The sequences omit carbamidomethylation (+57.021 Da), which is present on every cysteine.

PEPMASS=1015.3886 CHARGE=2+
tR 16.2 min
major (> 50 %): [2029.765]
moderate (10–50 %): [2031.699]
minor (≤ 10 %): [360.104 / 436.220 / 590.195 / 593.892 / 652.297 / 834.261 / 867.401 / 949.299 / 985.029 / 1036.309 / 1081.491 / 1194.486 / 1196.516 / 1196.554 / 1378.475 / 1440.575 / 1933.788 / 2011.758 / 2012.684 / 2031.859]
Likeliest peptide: DEDETDEDSQDVSESMAK
Confidence in the match: 0.90
PTMs: none
Monoisotopic mass: 2028.7590 Da
Explained intensity: 71%
Bonds covered: 7 of 17
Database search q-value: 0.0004
Order taken from the database: D1-D3, E4-T5, D6-E7, Q10-V12, S13-E14, S15-K18
Peak identities: {"360.10": "b3", "436.22": "y4", "590.20": "b5", "652.30": "y6", "834.26": "b7", "949.30": "b8", "1036.31": "b9", "1081.49": "y10", "1196.52": "y11", "1378.48": "b12", "1440.58": "y13", "2029.77": "precursor"}

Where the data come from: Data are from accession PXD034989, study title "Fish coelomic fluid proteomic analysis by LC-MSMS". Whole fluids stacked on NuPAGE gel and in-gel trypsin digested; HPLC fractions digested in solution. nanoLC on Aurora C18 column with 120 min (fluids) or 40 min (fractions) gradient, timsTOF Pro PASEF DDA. Conditions of this sample: organism: Oncorhynchus mykiss. The protease used was trypsin. Data were collected on timsTOF Pro.